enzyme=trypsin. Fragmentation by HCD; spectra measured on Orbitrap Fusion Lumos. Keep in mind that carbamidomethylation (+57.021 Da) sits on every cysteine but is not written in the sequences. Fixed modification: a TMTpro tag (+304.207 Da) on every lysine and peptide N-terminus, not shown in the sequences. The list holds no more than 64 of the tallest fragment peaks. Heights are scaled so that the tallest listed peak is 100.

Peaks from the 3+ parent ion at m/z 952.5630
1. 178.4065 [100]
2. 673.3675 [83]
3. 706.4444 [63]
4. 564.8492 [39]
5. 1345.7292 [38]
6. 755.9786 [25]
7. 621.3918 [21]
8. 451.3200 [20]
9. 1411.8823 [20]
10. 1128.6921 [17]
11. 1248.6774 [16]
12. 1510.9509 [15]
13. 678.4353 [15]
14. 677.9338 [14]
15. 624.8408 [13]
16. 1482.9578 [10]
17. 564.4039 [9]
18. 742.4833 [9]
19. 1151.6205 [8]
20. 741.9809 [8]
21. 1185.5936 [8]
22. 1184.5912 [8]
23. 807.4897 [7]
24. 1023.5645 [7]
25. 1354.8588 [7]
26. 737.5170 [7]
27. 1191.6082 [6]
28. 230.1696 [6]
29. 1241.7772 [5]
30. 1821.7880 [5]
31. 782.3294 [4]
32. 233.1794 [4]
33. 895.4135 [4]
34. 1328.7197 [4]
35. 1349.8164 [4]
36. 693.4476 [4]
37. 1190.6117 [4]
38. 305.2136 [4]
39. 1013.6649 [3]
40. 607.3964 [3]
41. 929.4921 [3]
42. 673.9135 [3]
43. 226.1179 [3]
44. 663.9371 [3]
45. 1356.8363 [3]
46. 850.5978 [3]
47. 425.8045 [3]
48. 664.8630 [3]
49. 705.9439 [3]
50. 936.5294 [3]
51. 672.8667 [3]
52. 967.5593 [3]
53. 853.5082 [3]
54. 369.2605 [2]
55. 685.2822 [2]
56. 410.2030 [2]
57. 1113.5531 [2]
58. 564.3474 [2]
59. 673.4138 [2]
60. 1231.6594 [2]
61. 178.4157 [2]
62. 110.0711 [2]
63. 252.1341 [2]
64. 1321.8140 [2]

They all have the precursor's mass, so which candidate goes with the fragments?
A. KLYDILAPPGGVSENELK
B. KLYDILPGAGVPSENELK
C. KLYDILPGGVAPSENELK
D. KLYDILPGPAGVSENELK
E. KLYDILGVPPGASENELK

E: KLYDILGVPPGASENELK. Count the b and y ions that match: 17 for A, 17 for B, 17 for C, 17 for D and 26 for E.

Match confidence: very strong, 99%
Fragment annotation:
  226.1179 PGA internal
  252.1341 PPG internal
  305.2136 cleaved tag
  369.2605 b1²⁺
  410.2030 PPGAS internal
  425.8045 b2²⁺
  451.3200 y1
  564.4039 y2
  564.8492 b4²⁺
  621.3918 b5²⁺
  624.8408 y9²⁺
  673.3675 y10²⁺
  677.9338 b6²⁺
  678.4353 b6²⁺ iso1
  693.4476 y3
  706.4444 b7²⁺
  737.5170 b1
  755.9786 b8²⁺
  807.4897 y4
  850.5978 b2
  936.5294 y5
  1013.6649 b3
  1023.5645 y6
  1128.6921 b4
  1151.6205 y8
  1231.6594 y9-NH3
  1241.7772 b5
  1248.6774 y9
  1345.7292 y10
  1354.8588 b6
  1411.8823 b7
  1482.9578 a8
  1510.9509 b8